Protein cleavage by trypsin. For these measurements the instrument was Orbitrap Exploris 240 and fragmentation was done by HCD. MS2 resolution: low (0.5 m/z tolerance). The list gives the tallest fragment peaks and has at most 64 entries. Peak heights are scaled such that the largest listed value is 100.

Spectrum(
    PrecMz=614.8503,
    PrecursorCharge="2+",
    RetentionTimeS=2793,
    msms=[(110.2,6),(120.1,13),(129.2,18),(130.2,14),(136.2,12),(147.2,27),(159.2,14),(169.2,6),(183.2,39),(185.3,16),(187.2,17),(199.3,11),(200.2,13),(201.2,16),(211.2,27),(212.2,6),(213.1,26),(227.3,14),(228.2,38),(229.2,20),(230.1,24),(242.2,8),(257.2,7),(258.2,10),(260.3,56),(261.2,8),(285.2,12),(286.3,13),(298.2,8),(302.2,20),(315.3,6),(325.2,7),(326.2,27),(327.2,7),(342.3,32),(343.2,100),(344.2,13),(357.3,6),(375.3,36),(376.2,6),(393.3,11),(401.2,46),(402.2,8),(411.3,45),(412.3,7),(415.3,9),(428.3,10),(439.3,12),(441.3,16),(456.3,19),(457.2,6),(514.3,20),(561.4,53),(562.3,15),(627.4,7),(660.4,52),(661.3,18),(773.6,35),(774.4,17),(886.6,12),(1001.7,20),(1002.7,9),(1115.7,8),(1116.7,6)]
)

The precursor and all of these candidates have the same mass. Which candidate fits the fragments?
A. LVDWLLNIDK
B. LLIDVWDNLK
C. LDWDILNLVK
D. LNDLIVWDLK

Chosen: D (LNDLIVWDLK).

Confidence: very high, 99%
Assigned peaks:
  147.2 y1
  260.3 y2
  375.3 y3
  561.4 y4
  660.4 y5
  773.6 y6
  886.6 y7
  1001.7 y8
  1115.7 y9
  228.2 b2
  343.2 b3
  456.3 b4
  129.2 y1-18
  242.2 y2-18
  357.3 y3-18
  211.2 b2-17
  325.2 b3-18
  326.2 b3-17
  439.3 b4-17
  200.2 a2
  315.3 a3
  428.3 a4
  159.2 imm W
  376.2 y3 isotope
  457.2 b4 isotope
  562.3 y4 isotope
  661.3 y5 isotope
  774.4 y6 isotope
  1002.7 y8 isotope
  1116.7 y9 isotope